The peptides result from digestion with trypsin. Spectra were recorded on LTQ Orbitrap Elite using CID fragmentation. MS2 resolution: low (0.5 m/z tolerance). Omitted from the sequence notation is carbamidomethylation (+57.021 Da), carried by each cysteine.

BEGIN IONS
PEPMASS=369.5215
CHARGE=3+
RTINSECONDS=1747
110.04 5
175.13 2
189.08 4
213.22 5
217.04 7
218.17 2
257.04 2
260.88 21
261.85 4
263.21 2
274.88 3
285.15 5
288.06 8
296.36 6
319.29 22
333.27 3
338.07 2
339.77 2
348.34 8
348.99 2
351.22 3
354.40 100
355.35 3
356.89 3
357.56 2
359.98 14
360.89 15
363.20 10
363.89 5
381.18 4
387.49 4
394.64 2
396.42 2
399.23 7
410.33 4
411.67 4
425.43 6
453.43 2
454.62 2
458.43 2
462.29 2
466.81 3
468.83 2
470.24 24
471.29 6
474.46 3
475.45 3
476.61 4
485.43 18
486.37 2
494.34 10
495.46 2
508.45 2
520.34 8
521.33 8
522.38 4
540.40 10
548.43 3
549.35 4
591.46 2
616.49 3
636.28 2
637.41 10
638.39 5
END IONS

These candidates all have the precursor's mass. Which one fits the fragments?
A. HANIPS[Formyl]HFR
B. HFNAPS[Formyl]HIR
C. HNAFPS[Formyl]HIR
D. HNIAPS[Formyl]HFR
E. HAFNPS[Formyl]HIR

The answer is B.

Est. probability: 0.90
Fragment matches: 175.13 is y1 | 285.15 is b2 | 319.29 is y5++ | 354.40 is y6++ | 381.18 is b3-H2O | 399.23 is b3 | 466.81 is b8++ | 470.24 is b4 | 471.29 is b4 iso1 | 485.43 is y8++ | 540.40 is y4 | 549.35 is b5-H2O | 637.41 is y5 | 638.39 is y5 iso1